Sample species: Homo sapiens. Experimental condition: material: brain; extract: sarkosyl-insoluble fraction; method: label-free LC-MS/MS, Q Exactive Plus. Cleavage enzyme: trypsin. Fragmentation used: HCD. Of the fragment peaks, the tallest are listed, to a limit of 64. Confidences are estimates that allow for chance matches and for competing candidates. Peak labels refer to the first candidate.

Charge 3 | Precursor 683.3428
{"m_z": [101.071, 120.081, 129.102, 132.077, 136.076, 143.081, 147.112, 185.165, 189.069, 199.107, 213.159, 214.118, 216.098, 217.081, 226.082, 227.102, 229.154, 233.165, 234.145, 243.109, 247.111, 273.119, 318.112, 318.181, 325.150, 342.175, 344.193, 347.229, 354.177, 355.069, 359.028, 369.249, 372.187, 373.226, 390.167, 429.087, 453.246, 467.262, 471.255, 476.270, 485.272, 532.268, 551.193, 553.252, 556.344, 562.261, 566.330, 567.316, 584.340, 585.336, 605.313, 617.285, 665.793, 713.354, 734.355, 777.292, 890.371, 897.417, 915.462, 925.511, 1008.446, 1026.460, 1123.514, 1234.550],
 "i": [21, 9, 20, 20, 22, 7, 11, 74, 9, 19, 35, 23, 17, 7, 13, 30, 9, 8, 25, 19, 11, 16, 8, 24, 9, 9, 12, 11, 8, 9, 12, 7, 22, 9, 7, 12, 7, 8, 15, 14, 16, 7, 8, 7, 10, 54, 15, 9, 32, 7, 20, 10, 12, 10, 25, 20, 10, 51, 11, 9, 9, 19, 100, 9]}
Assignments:
  101.071 immonium Q
  129.102 y1-H2O+
  136.076 immonium Y
  147.112 y1+
  185.165 a2+
  199.107 PE-CO internal
  213.159 b2+
  214.118 VN internal
  216.098 SQ internal
  227.102 PE internal
  234.145 y2+
  243.109 NQ internal
  273.119 SQG internal
  342.175 VNQ internal
  347.229 y3+
  372.187 VSQG internal
  390.167 PEY internal
  467.262 b5-H2O+
  476.270 y4+
  485.272 b5+
  553.252 y9-H2O++
  556.344 a6+
  562.261 y9++
  566.330 b6-H2O+
  567.316 b6-NH3+
  584.340 b6+
  605.313 y5+
  617.285 y10-H2O++
  734.355 y6+
  777.292 PEYEEE internal
  897.417 y7+
  925.511 b9+
  1008.446 y8-H2O+
  1026.460 y8+
  1123.514 y9+
  1234.550 y10-NH3+
Call: LVSQGVVNQPEYEEEISK
Confidence: confident
Monoisotopic mass: 2047.0110 Da
Explained intensity: 74%
Bonds covered: 12 of 17
Taxon: Homo sapiens